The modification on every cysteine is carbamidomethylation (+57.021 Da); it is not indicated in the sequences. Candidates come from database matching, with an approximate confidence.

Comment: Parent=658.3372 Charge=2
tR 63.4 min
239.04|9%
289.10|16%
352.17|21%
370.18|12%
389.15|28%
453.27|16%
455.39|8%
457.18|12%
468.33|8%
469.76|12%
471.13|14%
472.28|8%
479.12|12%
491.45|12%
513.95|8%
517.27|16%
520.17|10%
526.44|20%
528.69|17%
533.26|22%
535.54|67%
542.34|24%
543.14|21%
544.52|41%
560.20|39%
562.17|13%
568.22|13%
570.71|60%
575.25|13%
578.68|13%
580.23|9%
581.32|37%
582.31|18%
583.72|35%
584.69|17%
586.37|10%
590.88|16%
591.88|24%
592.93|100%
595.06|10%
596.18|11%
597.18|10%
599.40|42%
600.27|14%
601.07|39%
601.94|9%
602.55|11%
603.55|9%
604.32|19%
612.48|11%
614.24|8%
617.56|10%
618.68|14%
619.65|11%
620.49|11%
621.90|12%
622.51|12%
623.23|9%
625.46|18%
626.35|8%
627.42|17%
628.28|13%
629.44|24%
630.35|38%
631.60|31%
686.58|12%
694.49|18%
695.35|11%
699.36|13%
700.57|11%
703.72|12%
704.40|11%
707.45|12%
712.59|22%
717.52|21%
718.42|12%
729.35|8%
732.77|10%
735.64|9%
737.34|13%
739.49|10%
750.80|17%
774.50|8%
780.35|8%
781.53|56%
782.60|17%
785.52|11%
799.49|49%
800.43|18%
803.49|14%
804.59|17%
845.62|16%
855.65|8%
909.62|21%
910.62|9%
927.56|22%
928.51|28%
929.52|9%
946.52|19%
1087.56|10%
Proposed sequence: DLCKSLGATHTL
ID confidence: 99%
Formula: C55H94N16O19S
Mass error: -0.3 ppm
Backbone bonds with an ion: 9 of 11
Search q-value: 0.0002
Protein: Zinc-type alcohol dehydrogenase-like protein C16A3.02c (SPBC16A3.02c, O42909)
Species: Schizosaccharomyces pombe
Observed mass: 1314.660 Da
Fragment annotation:
m/z 370.18: y(3)
m/z 542.34: y(5)
m/z 599.40: y(6)
m/z 712.59: y(7)
m/z 799.49: y(8)
m/z 927.56: y(9)
m/z 1087.56: y(10)
m/z 544.52: y(10) 2+
m/z 601.07: y(11) 2+
m/z 389.15: b(3)
m/z 517.27: b(4)
m/z 604.32: b(5)
m/z 774.50: b(7)
m/z 946.52: b(9)
m/z 592.93: b(11) 2+
m/z 453.27: y(4)-H2O
m/z 694.49: y(7)-H2O
m/z 586.37: b(5)-H2O
m/z 699.36: b(6)-H2O
m/z 928.51: b(9)-H2O
m/z 600.27: y(6) isotope
m/z 695.35: y(7)-H2O isotope
m/z 800.43: y(8) isotope

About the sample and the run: Sample origin: Schizosaccharomyces pombe OY26. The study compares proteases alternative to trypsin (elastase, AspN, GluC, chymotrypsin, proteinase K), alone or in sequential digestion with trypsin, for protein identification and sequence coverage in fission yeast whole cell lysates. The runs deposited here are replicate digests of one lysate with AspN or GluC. Experimental condition: strain: oy26; material: whole cell lysate; extract: in-gel digest with AspN. Proteins were cut into peptides with Asp-N. Instrument used: LTQ Orbitrap Elite. Fragmentation used: CID. The fragment scans are low resolution (about ±0.5 m/z).